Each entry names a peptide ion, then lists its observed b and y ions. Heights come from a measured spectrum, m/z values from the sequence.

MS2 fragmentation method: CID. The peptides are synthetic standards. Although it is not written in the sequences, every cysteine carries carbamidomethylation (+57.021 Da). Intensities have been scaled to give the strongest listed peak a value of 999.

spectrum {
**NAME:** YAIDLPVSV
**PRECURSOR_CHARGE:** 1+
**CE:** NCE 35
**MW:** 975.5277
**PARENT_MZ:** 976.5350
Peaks
304.187, 14 "y3"
348.192, 22 "b3"
401.239, 999 "y4"
463.219, 351 "b4"
514.324, 118 "y5"
576.303, 348 "b5"
629.350, 50 "y6"
673.356, 49 "b6"
742.435, 73 "y7"
772.424, 307 "b7"
813.472, 15 "y8"
859.456, 300 "b8"
}

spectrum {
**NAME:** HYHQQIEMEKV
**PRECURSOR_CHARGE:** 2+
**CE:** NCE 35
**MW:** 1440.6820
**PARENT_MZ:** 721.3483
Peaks
246.181, 124 "y2"
301.130, 532 "b2"
318.157, 12 "y5++"
374.699, 39 "y6++"
375.224, 26 "y3"
404.198, 34 "b6++"
438.188, 43 "b3"
468.720, 132 "b7++"
506.264, 238 "y4"
534.240, 190 "b8++"
566.247, 135 "b4"
571.287, 161 "y9++"
598.761, 559 "b9++"
635.307, 257 "y5"
652.819, 579 "y10++"
662.809, 612 "b10++"
694.306, 315 "b5"
748.391, 112 "y6"
807.390, 342 "b6"
876.450, 38 "y7"
936.432, 523 "b7"
1004.508, 295 "y8"
1067.473, 389 "b8"
1141.567, 999 "y9"
1196.515, 814 "b9"
1304.630, 132 "y10"
}

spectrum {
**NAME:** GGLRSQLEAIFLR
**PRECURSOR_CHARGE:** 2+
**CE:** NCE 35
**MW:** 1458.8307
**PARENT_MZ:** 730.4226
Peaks
228.134, 20 "b3"
288.203, 46 "y2"
300.167, 3 "b6++"
384.235, 154 "b4"
421.230, 13 "b8++"
431.263, 3 "y7++"
435.271, 246 "y3"
456.749, 97 "b9++"
471.267, 54 "b5"
495.293, 12 "y8++"
513.291, 44 "b10++"
548.355, 133 "y4"
586.825, 46 "b11++"
599.326, 118 "b6"
616.859, 85 "y10++"
619.393, 999 "y5"
643.367, 14 "b12++"
673.401, 66 "y11++"
701.912, 30 "y12++"
712.410, 277 "b7"
748.435, 340 "y6"
841.453, 781 "b8"
861.519, 405 "y7"
912.490, 421 "b9"
989.578, 235 "y8"
1025.574, 655 "b10"
1076.610, 830 "y9"
1172.642, 384 "b11"
1232.711, 1 "y10"
1285.726, 428 "b12"
}

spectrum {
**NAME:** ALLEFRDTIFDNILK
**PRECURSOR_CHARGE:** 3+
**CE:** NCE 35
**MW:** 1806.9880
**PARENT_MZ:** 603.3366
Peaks
185.128, 35 "b2"
187.144, 1 "y3++"
244.166, 1 "y4++"
260.197, 6 "y2"
298.213, 28 "b3"
301.679, 1 "y5++"
365.716, 6 "b6++"
373.281, 3 "y3"
375.213, 49 "y6++"
423.229, 3 "b7++"
427.255, 22 "b4"
431.755, 25 "y7++"
473.753, 65 "b8++"
482.279, 3 "y8++"
487.324, 20 "y4"
530.295, 101 "b9++"
539.793, 2 "y9++"
574.324, 7 "b5"
617.843, 18 "y10++"
661.343, 12 "b11++"
691.377, 157 "y11++"
718.364, 6 "b12++"
730.425, 8 "b6"
749.419, 383 "y6"
755.899, 315 "y12++"
812.441, 999 "y13++"
831.448, 29 "b14++"
845.452, 7 "b7"
862.503, 34 "y7"
868.983, 10 "y14++"
946.499, 69 "b8"
963.551, 2 "y8"
1059.583, 25 "b9"
1078.578, 5 "y9"
1435.722, 1 "b12"
}

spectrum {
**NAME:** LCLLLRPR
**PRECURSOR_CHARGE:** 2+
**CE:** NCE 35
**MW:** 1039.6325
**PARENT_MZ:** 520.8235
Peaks
175.119, 210 "y1"
271.182, 29 "y4++"
272.172, 612 "y2"
274.122, 999 "b2"
327.724, 89 "y5++"
384.266, 594 "y6++"
385.241, 144 "b6++"
387.206, 796 "b3"
428.273, 339 "y3"
464.281, 933 "y7++"
500.290, 363 "b4"
541.357, 435 "y4"
613.374, 63 "b5"
654.441, 536 "y5"
767.525, 497 "y6"
769.475, 739 "b6"
866.528, 179 "b7"
927.556, 62 "y7"
}

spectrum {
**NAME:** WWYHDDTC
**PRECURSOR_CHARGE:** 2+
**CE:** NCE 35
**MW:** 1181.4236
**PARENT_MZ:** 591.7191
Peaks
179.048, 219 "y1"
280.096, 140 "y2"
324.108, 1 "y5++"
337.148, 1 "b4++"
373.166, 248 "b2"
395.123, 40 "y3"
405.640, 2 "y6++"
452.175, 11 "b6++"
498.679, 6 "y7++"
502.698, 73 "b7++"
510.150, 91 "y4"
536.229, 52 "b3"
647.209, 115 "y5"
673.288, 102 "b4"
788.315, 78 "b5"
810.272, 999 "y6"
903.342, 258 "b6"
996.352, 159 "y7"
1004.390, 946 "b7"
}

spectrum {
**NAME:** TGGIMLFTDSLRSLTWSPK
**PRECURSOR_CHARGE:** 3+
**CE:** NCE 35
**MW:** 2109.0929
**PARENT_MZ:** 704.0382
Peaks
216.098, 22 "b3"
244.166, 7 "y2"
259.142, 3 "y4++"
329.182, 46 "b4"
331.198, 6 "y3"
366.208, 11 "y6++"
460.222, 27 "b5"
517.277, 8 "y4"
544.317, 19 "y9++"
573.307, 62 "b6"
618.325, 52 "y5"
645.346, 79 "y11++"
646.837, 53 "b12++"
690.353, 70 "b13++"
695.870, 131 "y12++"
720.375, 39 "b7"
731.409, 38 "y6"
746.895, 24 "b14++"
769.404, 343 "y13++"
797.419, 35 "b15++"
818.441, 58 "y7"
821.423, 24 "b8"
825.946, 367 "y14++"
890.459, 49 "b16++"
891.466, 999 "y15++"
933.975, 85 "b17++"
936.450, 17 "b9"
948.008, 102 "y16++"
976.519, 215 "y17++"
982.501, 34 "b18++"
1005.030, 35 "y18++"
1023.482, 6 "b10"
1087.626, 4 "y9"
1136.566, 7 "b11"
1174.658, 2 "y10"
1292.667, 3 "b12"
}

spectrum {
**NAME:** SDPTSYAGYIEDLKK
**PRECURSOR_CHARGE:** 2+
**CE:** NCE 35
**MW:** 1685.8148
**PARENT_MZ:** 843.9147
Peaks
275.208, 5 "y2"
300.119, 1 "b3"
388.292, 16 "y3"
401.167, 5 "b4"
483.269, 3 "y8++"
488.199, 12 "b5"
503.319, 25 "y4"
518.787, 2 "y9++"
600.319, 3 "y10++"
632.361, 32 "y5"
643.835, 29 "y11++"
651.262, 23 "b6"
722.299, 54 "b7"
742.885, 999 "y13++"
745.445, 50 "y6"
779.321, 13 "b8"
800.399, 17 "y14++"
908.509, 34 "y7"
942.384, 23 "b9"
965.530, 160 "y8"
1036.567, 144 "y9"
1055.468, 17 "b10"
1184.511, 13 "b11"
1199.631, 65 "y10"
1286.663, 54 "y11"
1299.538, 13 "b12"
1387.710, 15 "y12"
1412.622, 18 "b13"
1484.763, 7 "y13"
1540.717, 8 "b14"
1599.790, 1 "y14"
}

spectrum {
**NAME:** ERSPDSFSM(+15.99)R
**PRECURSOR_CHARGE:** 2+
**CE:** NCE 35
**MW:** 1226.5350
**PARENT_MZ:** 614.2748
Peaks
175.119, 7 "y1"
286.151, 91 "b2"
293.135, 3 "b5++"
322.147, 8 "y5++"
322.154, 8 "y2"
373.183, 66 "b3"
379.661, 1 "y6++"
409.186, 29 "y3"
410.185, 2 "b7++"
428.187, 33 "y7++"
470.236, 14 "b4"
549.753, 999 "y9++"
556.255, 50 "y4"
585.263, 953 "b5"
643.287, 701 "y5"
672.295, 35 "b6"
758.314, 15 "y6"
819.363, 47 "b7"
855.367, 107 "y7"
906.395, 35 "b8"
942.399, 154 "y8"
1053.431, 41 "b9"
1098.500, 5 "y9"
}